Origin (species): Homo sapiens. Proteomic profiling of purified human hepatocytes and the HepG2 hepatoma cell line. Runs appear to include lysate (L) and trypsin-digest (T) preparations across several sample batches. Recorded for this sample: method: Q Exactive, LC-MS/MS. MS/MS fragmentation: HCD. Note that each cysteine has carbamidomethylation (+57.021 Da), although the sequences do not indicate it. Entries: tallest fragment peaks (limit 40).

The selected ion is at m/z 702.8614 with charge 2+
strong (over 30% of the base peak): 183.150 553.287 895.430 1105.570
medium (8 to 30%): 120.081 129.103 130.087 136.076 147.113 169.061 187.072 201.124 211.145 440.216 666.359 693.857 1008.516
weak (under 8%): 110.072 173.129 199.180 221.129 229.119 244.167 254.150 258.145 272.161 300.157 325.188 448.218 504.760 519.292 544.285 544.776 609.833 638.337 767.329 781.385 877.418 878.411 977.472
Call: EGLPINDFSREK
Match probability: 0.99
Modifications: none | Calculated mass: 1403.7045 Da | Precursor mass error: +2.7 ppm | Share of listed intensity explained: 87% | Protein match: Malate dehydrogenase, cytoplasmic (MDH1, P40925) | Species: Homo sapiens | Order taken from the database: S9-E11
Annotated peaks: 120.08 -> imm F | 129.10 -> y1-H2O | 130.09 -> y1-NH3 | 147.11 -> y1 | 169.06 -> b2-H2O | 183.15 -> int LP-CO | 187.07 -> b2 | 211.15 -> int LP | 258.15 -> y2-H2O | 272.16 -> a3 | 300.16 -> b3 | 325.19 -> int PIN | 440.22 -> int PIND | 448.22 -> y7²⁺ | 504.76 -> y8²⁺ | 519.29 -> y4 | 544.29 -> y9-H2O²⁺ | 544.78 -> y9-NH3²⁺ | 553.29 -> y9²⁺ | 609.83 -> y10²⁺ | 638.34 -> y11²⁺ | 666.36 -> y5 | 693.86 -> parent-H2O²⁺ | 781.39 -> y6 | 877.42 -> y7-H2O | 878.41 -> y7-NH3 | 895.43 -> y7 | 1008.52 -> y8 | 1105.57 -> y9